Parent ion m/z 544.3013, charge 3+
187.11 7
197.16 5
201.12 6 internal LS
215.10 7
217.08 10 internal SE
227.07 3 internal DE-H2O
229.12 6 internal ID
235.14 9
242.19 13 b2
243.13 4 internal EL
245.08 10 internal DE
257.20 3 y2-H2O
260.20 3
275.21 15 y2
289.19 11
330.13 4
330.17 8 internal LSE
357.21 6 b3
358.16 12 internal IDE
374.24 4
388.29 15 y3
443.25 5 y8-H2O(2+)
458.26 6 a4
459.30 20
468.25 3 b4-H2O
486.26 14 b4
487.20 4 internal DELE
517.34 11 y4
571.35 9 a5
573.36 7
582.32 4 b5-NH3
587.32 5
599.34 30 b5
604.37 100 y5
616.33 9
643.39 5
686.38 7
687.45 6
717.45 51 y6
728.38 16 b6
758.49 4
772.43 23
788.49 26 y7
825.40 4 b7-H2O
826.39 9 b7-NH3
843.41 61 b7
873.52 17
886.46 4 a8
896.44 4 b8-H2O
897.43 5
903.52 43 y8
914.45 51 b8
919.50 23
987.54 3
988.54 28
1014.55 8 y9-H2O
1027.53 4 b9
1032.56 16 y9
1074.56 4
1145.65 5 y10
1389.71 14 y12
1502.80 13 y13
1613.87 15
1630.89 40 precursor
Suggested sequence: KIDELEDALSELKK
Est. probability: 99%
Other candidates: none in contention
PTMs: none
Mass error: -0.3 ppm
Backbone bonds with an ion: 12 of 13
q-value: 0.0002
Source protein: Protein MLP1 (MLP1, Q02455)
Location: 808-821
Measured neutral mass: 1629.882 Da

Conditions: Sample source (organism): Saccharomyces cerevisiae. Sample details: material: affinity pull-down eluate. The peptides result from digestion with trypsin. Measured on Orbitrap Fusion Lumos. Peaks come from MaxQuant's processed lists, in which most multiply charged fragments are given as 1+.